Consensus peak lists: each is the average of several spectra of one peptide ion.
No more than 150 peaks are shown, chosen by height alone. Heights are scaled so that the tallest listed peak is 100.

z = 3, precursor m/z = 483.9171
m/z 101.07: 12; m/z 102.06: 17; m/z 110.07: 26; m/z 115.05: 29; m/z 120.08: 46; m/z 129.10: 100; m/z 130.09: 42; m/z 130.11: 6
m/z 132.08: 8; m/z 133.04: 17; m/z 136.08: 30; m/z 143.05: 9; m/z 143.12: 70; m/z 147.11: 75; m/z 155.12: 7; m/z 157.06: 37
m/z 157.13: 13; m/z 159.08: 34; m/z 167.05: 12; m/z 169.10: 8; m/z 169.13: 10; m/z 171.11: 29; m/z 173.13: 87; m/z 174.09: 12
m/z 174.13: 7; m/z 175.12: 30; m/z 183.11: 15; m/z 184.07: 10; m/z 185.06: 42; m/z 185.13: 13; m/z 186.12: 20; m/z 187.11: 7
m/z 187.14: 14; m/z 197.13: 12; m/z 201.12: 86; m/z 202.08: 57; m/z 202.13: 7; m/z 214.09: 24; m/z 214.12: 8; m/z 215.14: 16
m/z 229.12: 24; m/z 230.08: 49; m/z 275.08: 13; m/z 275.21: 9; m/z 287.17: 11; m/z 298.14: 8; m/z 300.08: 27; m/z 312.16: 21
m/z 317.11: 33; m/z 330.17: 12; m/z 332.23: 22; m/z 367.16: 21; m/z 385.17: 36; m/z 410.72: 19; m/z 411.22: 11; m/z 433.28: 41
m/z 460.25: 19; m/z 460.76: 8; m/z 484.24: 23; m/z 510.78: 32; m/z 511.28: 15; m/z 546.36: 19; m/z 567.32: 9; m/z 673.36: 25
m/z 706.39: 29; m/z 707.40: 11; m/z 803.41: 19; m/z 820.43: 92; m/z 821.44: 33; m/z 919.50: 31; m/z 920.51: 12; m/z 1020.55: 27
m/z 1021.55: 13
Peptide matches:
* SNDLTVNC[Carbamidomethyl]LTGKK | near certain, 99%
Modified residues: carbamidomethylation on C8 | Protein's organism: Escherichia coli | Order not shown by the fragments: S1-N2
Peak assignments: {"147.11": "y1+ +K", "275.21": "y2+ +K", "332.23": "y3+ +G", "433.28": "y4+ +T", "546.36": "y5+ +L", "706.39": "y6+ +C[Carbamidomethyl]", "820.43": "y7+ +N", "410.72": "y7++", "919.50": "y8+ +V", "460.25": "y8++", "1020.55": "y9+ +T", "510.78": "y9++", "567.32": "y10++ +L", "202.08": "b2+ +SN", "317.11": "b3+ +D", "129.10": "y1-H2O+", "130.09": "y1-NH3+", "803.41": "y7-NH3+", "184.07": "b2-H2O+", "185.06": "b2-NH3+", "300.08": "b3-NH3+", "174.09": "a2+", "287.17": "internal TGK", "312.16": "internal DLT-H2O", "330.17": "internal DLT", "133.04": "C(cam) immonium", "130.11": "y1-H2O+ isotope", "411.22": "y7++ isotope", "460.76": "y8++ isotope", "511.28": "y9++ isotope", "707.40": "y6+ isotope", "821.44": "y7+ isotope", "920.51": "y8+ isotope", "1021.55": "y9+ isotope"}

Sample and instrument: Organism: Escherichia coli. The spectra were recorded with HCD fragmentation.